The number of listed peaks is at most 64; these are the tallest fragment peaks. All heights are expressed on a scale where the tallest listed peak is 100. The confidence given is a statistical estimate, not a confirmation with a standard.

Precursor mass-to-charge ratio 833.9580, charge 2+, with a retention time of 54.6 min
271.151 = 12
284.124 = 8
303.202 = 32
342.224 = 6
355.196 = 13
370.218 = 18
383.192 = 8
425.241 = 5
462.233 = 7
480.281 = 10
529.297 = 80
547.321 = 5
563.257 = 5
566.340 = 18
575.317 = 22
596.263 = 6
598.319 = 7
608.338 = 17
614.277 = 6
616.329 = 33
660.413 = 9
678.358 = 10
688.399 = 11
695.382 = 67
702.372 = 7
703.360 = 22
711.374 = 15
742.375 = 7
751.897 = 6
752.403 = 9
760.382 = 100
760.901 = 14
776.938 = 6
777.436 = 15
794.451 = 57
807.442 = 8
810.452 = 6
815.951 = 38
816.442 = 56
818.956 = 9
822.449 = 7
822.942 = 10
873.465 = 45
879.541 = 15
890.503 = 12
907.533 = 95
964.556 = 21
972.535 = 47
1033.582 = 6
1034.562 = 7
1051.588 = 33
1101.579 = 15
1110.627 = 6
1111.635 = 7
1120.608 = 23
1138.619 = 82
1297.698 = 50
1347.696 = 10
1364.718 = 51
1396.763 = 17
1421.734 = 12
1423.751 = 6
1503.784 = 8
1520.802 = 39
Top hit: NRVPVEVIGSSPEGVK (near certain)
Mass error: -2.1 ppm
Intensity explained: 81%
Backbone bonds with an ion: 13 of 15
Ion assignments:
* 271.151 = b2
* 284.124 = internal-PEG
* 303.202 = y3
* 342.224 = a3
* 370.218 = b3
* 383.192 = internal-PEGV
* 425.241 = internal-VPVE
* 529.297 = y5
* 566.340 = b5
* 598.319 = y6-18
* 616.329 = y6
* 678.358 = b6-17
* 695.382 = b6
* 702.372 = b14-18^2+
* 703.360 = y7
* 711.374 = b14^2+
* 742.375 = y8-18
* 751.897 = b15-18^2+
* 752.403 = b15-18^2+ M+1
* 760.382 = y8
* 760.901 = b15^2+
* 776.938 = y15^2+
* 794.451 = b7
* 873.465 = y9
* 879.541 = a8
* 890.503 = b8-17
* 907.533 = b8
* 964.556 = b9
* 972.535 = y10
* 1033.582 = b10-18
* 1034.562 = b10-17
* 1051.588 = b10
* 1101.579 = y11
* 1110.627 = a11
* 1111.635 = a11 M+1
* 1120.608 = b11-18
* 1138.619 = b11
* 1297.698 = y13
* 1347.696 = b13-17
* 1364.718 = b13
* 1396.763 = y14
* 1421.734 = b14
* 1503.784 = b15-17
* 1520.802 = b15

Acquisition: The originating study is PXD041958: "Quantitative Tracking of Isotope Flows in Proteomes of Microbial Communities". Digestion enzyme: trypsin. Instrument: LTQ Orbitrap Velos, CID.